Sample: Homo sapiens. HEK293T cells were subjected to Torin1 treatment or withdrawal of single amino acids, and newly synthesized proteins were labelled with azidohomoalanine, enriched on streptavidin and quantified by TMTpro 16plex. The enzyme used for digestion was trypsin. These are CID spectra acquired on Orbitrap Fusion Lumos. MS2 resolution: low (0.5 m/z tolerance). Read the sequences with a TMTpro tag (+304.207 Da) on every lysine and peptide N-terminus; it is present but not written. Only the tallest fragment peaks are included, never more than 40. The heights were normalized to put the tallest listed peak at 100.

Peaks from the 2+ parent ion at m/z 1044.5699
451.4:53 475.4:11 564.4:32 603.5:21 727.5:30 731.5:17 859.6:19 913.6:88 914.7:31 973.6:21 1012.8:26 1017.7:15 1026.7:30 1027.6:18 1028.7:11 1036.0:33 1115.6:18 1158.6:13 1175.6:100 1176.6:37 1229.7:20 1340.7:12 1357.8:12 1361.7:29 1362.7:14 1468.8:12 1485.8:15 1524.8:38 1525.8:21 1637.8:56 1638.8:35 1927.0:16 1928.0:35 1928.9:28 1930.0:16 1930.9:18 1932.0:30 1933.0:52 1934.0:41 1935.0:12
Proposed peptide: GLQQQNSDWYLK
Match probability: 99%
Calculated mass: 2087.1297 Da
Matched intensity: 69%
Bonds covered: 9 of 11
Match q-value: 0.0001
Taxon: Homo sapiens
Residues whose order the peaks leave open: G1-L2, S7-D8
Fragment assignments:
m/z 451.4: y1
m/z 564.4: y2
m/z 727.5: y3
m/z 913.6: y4
m/z 1115.6: y6
m/z 1229.7: y7
m/z 1357.8: y8
m/z 1485.8: y9
m/z 475.4: b2
m/z 603.5: b3
m/z 731.5: b4
m/z 859.6: b5
m/z 973.6: b6
m/z 1175.6: b8
m/z 1361.7: b9
m/z 1524.8: b10
m/z 1637.8: b11
m/z 1340.7: y8-NH3
m/z 1468.8: y9-NH3
m/z 1158.6: b8-NH3
m/z 1036.0: precursor-H2O++
m/z 914.7: y4 M+1
m/z 1176.6: b8 M+1
m/z 1362.7: b9 M+1
m/z 1525.8: b10 M+1
m/z 1638.8: b11 M+1